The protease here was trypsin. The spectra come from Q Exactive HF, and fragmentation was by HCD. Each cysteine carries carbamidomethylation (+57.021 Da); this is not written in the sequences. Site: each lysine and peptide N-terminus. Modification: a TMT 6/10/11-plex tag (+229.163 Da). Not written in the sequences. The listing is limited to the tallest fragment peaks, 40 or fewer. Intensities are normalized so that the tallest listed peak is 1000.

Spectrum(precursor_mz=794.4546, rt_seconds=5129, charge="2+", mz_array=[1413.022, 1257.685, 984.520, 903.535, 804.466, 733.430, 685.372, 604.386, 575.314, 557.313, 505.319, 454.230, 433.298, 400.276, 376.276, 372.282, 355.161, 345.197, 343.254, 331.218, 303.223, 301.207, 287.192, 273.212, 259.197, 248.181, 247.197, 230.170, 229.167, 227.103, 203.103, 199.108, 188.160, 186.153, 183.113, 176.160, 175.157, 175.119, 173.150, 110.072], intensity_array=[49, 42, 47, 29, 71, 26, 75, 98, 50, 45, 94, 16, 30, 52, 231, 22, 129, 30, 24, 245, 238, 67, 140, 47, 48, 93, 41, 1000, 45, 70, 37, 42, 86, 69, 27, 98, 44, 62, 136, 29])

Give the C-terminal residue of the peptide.
Residue: lysine (K).

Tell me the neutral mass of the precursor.
Computed: 1586.895 Da. Method: (m/z − 1.00728) × 2.

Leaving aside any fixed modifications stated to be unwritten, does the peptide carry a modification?
No reportable modification.

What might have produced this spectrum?
TPEQVAEVEK
Probability: 0.99

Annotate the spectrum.
230.170: whole tag
331.218: b1
303.223: a1
376.276: y1
355.161: int. PEQ
604.386: y3
505.319: y2
685.372: b4
804.466: y5
400.276: a2
984.520: b7
557.313: b3
1257.685: y9
903.535: y6
733.430: y4
454.230: int. PEQV

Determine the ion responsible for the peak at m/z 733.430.
m/z: 733.430 | Ion: y4 | Description: the last 4 residues (EVEK), charge 1+